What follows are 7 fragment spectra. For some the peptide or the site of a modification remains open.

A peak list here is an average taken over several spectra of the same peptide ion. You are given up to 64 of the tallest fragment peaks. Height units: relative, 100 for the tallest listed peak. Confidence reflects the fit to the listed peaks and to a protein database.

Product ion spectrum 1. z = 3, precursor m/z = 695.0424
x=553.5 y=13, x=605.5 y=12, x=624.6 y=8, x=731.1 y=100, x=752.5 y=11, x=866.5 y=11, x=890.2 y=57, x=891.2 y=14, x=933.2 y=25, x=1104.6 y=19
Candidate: (itraq8)-GDGNILDDLNEATK(itraq8) (prob. 90%)
Formula: C74[13C]14H147N23[15N]2O32 | Taxon: Arabidopsis thaliana
Peak assignments:
x=553.5 y=13 <unknown>, x=605.5 y=12 <y8²⁺ or y3-H2O>, x=624.6 y=8 <unknown>, x=731.1 y=100 <b11²⁺>, x=752.5 y=11 <y4>, x=866.5 y=11 <y5>, x=890.2 y=57 <unknown>, x=891.2 y=14 <unknown>, x=933.2 y=25 <unknown>, x=1104.6 y=19 <b8>

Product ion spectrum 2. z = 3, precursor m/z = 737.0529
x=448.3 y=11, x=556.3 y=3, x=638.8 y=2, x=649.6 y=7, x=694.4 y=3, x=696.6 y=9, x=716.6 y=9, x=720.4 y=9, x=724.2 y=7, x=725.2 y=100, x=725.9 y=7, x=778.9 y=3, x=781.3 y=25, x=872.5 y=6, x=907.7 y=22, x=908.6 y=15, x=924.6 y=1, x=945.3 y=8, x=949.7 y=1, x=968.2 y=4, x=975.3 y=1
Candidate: (itraq8)-YYYLPNASDAVISATTR (prob. 60%); alternatively anything else (prob. 40%)
Peak assignments:
x=448.3 y=11 <y4>, x=556.3 y=3 <unknown>, x=638.8 y=2 <unknown>, x=649.6 y=7 <unknown>, x=694.4 y=3 <unknown>, x=696.6 y=9 <b9²⁺>, x=716.6 y=9 <unknown>, x=720.4 y=9 <unknown>, x=724.2 y=7 <unknown>, x=725.2 y=100 <unknown>, x=725.9 y=7 <unknown>, x=778.9 y=3 <unknown>, x=781.3 y=25 <unknown>, x=872.5 y=6 <b13-H2O²⁺>, x=907.7 y=22 <unknown>, x=908.6 y=15 <unknown>, x=924.6 y=1 <unknown>, x=945.3 y=8 <unknown>, x=949.7 y=1 <unknown>, x=968.2 y=4 <unknown>, x=975.3 y=1 <unknown>

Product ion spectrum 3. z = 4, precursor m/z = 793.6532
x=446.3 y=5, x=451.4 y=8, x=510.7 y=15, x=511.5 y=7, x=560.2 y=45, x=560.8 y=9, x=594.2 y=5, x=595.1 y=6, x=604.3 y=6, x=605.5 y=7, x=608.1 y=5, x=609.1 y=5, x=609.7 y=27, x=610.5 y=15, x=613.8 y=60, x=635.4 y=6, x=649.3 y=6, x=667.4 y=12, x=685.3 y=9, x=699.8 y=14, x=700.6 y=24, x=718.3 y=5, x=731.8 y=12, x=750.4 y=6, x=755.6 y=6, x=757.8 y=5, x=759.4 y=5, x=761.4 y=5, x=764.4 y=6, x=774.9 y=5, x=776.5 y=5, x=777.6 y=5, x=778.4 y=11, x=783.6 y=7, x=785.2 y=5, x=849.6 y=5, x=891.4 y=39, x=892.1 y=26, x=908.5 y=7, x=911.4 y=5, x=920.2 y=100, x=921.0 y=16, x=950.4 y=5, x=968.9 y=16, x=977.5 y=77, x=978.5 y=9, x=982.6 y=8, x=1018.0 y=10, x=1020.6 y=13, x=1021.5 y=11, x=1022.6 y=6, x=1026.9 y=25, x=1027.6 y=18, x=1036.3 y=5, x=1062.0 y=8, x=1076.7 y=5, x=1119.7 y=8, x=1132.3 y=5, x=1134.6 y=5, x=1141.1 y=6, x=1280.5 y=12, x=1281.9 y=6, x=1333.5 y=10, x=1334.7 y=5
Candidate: (itraq8)-AMAAEIEVVDGPNDEGEMFTRPGK(itraq8) (prob. 98%)
Formula: C122[13C]14H219N35[15N]2O45S2
Peak assignments:
x=446.3 y=5 <unknown>, x=451.4 y=8 <y1>, x=510.7 y=15 <b7²⁺>, x=511.5 y=7 <unknown>, x=560.2 y=45 <b3-H2O or b8²⁺>, x=560.8 y=9 <unknown>, x=594.2 y=5 <unknown>, x=595.1 y=6 <unknown>, x=604.3 y=6 <unknown>, x=605.5 y=7 <y3>, x=608.1 y=5 <unknown>, x=609.1 y=5 <unknown>, x=609.7 y=27 <unknown>, x=610.5 y=15 <unknown>, x=613.8 y=60 <y14³⁺>, x=635.4 y=6 <y8²⁺>, x=649.3 y=6 <b4>, x=667.4 y=12 <b10²⁺>, x=685.3 y=9 <y16³⁺>, x=699.8 y=14 <unknown>, x=700.6 y=24 <unknown>, x=718.3 y=5 <unknown>, x=731.8 y=12 <unknown>, x=750.4 y=6 <unknown>, x=755.6 y=6 <unknown>, x=757.8 y=5 <unknown>, x=759.4 y=5 <unknown>, x=761.4 y=5 <unknown>, x=764.4 y=6 <unknown>, x=774.9 y=5 <unknown>, x=776.5 y=5 <unknown>, x=777.6 y=5 <unknown>, x=778.4 y=11 <b5>, x=783.6 y=7 <unknown>, x=785.2 y=5 <unknown>, x=849.6 y=5 <unknown>, x=891.4 y=39 <b6 or y13²⁺>, x=892.1 y=26 <unknown>, x=908.5 y=7 <unknown>, x=911.4 y=5 <unknown>, x=920.2 y=100 <y14²⁺>, x=921.0 y=16 <unknown>, x=950.4 y=5 <unknown>, x=968.9 y=16 <y15-NH3²⁺ or y15-H2O²⁺>, x=977.5 y=77 <y15²⁺>, x=978.5 y=9 <unknown>, x=982.6 y=8 <unknown>, x=1018.0 y=10 <y16-H2O²⁺>, x=1020.6 y=13 <b7>, x=1021.5 y=11 <unknown>, x=1022.6 y=6 <unknown>, x=1026.9 y=25 <y16²⁺>, x=1027.6 y=18 <unknown>, x=1036.3 y=5 <unknown>, x=1062.0 y=8 <unknown>, x=1076.7 y=5 <y17²⁺>, x=1119.7 y=8 <b8>, x=1132.3 y=5 <unknown>, x=1134.6 y=5 <unknown>, x=1141.1 y=6 <y18²⁺>, x=1280.5 y=12 <unknown>, x=1281.9 y=6 <unknown>, x=1333.5 y=10 <b10 or y22²⁺>, x=1334.7 y=5 <unknown>

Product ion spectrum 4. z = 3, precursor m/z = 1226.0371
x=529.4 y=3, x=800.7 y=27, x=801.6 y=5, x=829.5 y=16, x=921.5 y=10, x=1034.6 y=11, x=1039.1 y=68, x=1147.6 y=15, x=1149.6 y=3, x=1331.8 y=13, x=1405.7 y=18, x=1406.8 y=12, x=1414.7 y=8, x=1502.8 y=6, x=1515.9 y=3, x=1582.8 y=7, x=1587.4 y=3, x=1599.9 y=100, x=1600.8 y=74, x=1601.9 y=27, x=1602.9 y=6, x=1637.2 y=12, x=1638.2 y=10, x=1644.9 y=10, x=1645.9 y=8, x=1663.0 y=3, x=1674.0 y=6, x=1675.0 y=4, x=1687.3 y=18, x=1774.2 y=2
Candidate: (itraq8)-VVMATDLLALTVLK(itraq8)PPGEFGADIVVGSAQR (prob. 90%)
Formula: C152[13C]14H279N41[15N]2O47S | Taxon: Arabidopsis thaliana
Peak assignments:
x=529.4 y=3 <unknown>, x=800.7 y=27 <y16²⁺>, x=801.6 y=5 <unknown>, x=829.5 y=16 <y8>, x=921.5 y=10 <b6>, x=1034.6 y=11 <b7>, x=1039.1 y=68 <b14²⁺>, x=1147.6 y=15 <b8>, x=1149.6 y=3 <unknown>, x=1331.8 y=13 <b10>, x=1405.7 y=18 <y14>, x=1406.8 y=12 <y14 iso1>, x=1414.7 y=8 <unknown>, x=1502.8 y=6 <y15>, x=1515.9 y=3 <unknown>, x=1582.8 y=7 <y16-NH3>, x=1587.4 y=3 <y28²⁺>, x=1599.9 y=100 <y16>, x=1600.8 y=74 <y16 iso1>, x=1601.9 y=27 <unknown>, x=1602.9 y=6 <unknown>, x=1637.2 y=12 <y29²⁺>, x=1638.2 y=10 <unknown>, x=1644.9 y=10 <b13>, x=1645.9 y=8 <b13 iso1>, x=1663.0 y=3 <unknown>, x=1674.0 y=6 <unknown>, x=1675.0 y=4 <unknown>, x=1687.3 y=18 <b28²⁺>, x=1774.2 y=2 <unknown>

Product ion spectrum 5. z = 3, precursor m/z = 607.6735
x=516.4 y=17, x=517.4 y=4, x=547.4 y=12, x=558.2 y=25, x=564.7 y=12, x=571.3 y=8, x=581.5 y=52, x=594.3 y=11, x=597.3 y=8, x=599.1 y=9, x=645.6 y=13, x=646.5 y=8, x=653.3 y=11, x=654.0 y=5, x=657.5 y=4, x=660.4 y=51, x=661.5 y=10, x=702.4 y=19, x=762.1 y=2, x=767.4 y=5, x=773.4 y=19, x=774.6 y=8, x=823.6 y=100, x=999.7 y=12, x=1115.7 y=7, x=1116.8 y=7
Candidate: (itraq8)-EIIYPQGAEIDIR (prob. 99%)
Formula: C75[13C]7H133N20[15N]O25 | Taxon: Arabidopsis thaliana
Peak assignments:
x=516.4 y=17 <y4>, x=517.4 y=4 <y4 iso1>, x=547.4 y=12 <b2>, x=558.2 y=25 <unknown>, x=564.7 y=12 <unknown>, x=571.3 y=8 <unknown>, x=581.5 y=52 <y10²⁺>, x=594.3 y=11 <unknown>, x=597.3 y=8 <unknown>, x=599.1 y=9 <unknown>, x=645.6 y=13 <y5>, x=646.5 y=8 <unknown>, x=653.3 y=11 <b9²⁺>, x=654.0 y=5 <unknown>, x=657.5 y=4 <unknown>, x=660.4 y=51 <b3>, x=661.5 y=10 <b3 iso1>, x=702.4 y=19 <unknown>, x=762.1 y=2 <unknown>, x=767.4 y=5 <b11²⁺>, x=773.4 y=19 <y7>, x=774.6 y=8 <y7 iso1>, x=823.6 y=100 <b4>, x=999.7 y=12 <unknown>, x=1115.7 y=7 <unknown>, x=1116.8 y=7 <unknown>

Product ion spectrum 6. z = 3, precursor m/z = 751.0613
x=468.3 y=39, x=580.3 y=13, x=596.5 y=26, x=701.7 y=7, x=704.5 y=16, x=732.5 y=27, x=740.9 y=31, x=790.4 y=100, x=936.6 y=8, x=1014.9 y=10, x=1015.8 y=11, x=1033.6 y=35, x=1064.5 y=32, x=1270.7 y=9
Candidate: (itraq8)-YVGEPMTHLESIASSAVR (prob. 60%); alternatively anything else (prob. 40%)
Peak assignments:
x=468.3 y=39 <b1>, x=580.3 y=13 <unknown>, x=596.5 y=26 <a3>, x=701.7 y=7 <y13²⁺>, x=704.5 y=16 <unknown>, x=732.5 y=27 <unknown>, x=740.9 y=31 <y14-H2O²⁺>, x=790.4 y=100 <y8>, x=936.6 y=8 <unknown>, x=1014.9 y=10 <unknown>, x=1015.8 y=11 <unknown>, x=1033.6 y=35 <unknown>, x=1064.5 y=32 <b7-H2O>, x=1270.7 y=9 <y12>

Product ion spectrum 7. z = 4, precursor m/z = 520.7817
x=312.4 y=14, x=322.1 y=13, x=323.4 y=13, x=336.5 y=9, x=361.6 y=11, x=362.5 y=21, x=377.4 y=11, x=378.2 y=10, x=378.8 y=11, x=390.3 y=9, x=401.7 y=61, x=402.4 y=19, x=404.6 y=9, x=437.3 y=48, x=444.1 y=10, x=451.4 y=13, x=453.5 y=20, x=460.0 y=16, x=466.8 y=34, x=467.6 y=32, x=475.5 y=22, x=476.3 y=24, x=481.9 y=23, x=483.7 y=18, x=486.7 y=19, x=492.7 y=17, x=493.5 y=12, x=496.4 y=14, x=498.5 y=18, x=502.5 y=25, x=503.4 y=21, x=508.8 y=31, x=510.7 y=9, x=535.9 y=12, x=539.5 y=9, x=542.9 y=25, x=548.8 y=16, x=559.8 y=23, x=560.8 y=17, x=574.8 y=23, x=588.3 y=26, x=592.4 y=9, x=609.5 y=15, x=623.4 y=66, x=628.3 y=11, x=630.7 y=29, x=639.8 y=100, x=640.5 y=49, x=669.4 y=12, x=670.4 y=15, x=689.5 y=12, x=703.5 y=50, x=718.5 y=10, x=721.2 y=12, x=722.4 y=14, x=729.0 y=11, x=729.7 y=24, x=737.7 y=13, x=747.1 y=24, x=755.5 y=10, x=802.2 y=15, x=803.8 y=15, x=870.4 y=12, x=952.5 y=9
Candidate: (itraq8)-GILDVC(cam)DAPLVSVDFR (prob. 99%)
Formula: C85[13C]7H150N23[15N]O28S | Taxon: Arabidopsis thaliana
Peak assignments:
x=312.4 y=14 <unknown>, x=322.1 y=13 <y2>, x=323.4 y=13 <unknown>, x=336.5 y=9 <unknown>, x=361.6 y=11 <unknown>, x=362.5 y=21 <b1>, x=377.4 y=11 <unknown>, x=378.2 y=10 <unknown>, x=378.8 y=11 <unknown>, x=390.3 y=9 <unknown>, x=401.7 y=61 <unknown>, x=402.4 y=19 <unknown>, x=404.6 y=9 <unknown>, x=437.3 y=48 <y3>, x=444.1 y=10 <unknown>, x=451.4 y=13 <unknown>, x=453.5 y=20 <unknown>, x=460.0 y=16 <unknown>, x=466.8 y=34 <y8²⁺>, x=467.6 y=32 <unknown>, x=475.5 y=22 <b2>, x=476.3 y=24 <unknown>, x=481.9 y=23 <unknown>, x=483.7 y=18 <unknown>, x=486.7 y=19 <unknown>, x=492.7 y=17 <unknown>, x=493.5 y=12 <unknown>, x=496.4 y=14 <unknown>, x=498.5 y=18 <unknown>, x=502.5 y=25 <y9²⁺>, x=503.4 y=21 <unknown>, x=508.8 y=31 <unknown>, x=510.7 y=9 <unknown>, x=535.9 y=12 <unknown>, x=539.5 y=9 <unknown>, x=542.9 y=25 <unknown>, x=548.8 y=16 <unknown>, x=559.8 y=23 <y10²⁺>, x=560.8 y=17 <unknown>, x=574.8 y=23 <b8²⁺>, x=588.3 y=26 <b3>, x=592.4 y=9 <unknown>, x=609.5 y=15 <unknown>, x=623.4 y=66 <y5>, x=628.3 y=11 <unknown>, x=630.7 y=29 <unknown>, x=639.8 y=100 <y11²⁺>, x=640.5 y=49 <unknown>, x=669.4 y=12 <unknown>, x=670.4 y=15 <unknown>, x=689.5 y=12 <y12²⁺>, x=703.5 y=50 <b4>, x=718.5 y=10 <unknown>, x=721.2 y=12 <unknown>, x=722.4 y=14 <y6>, x=729.0 y=11 <unknown>, x=729.7 y=24 <b11²⁺>, x=737.7 y=13 <unknown>, x=747.1 y=24 <y13²⁺>, x=755.5 y=10 <unknown>, x=802.2 y=15 <unknown>, x=803.8 y=15 <y14²⁺>, x=870.4 y=12 <unknown>, x=952.5 y=9 <unknown>

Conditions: The sample was sourced from Arabidopsis thaliana. The fragmentation method was CID. Fragment tolerance: 0.5 m/z.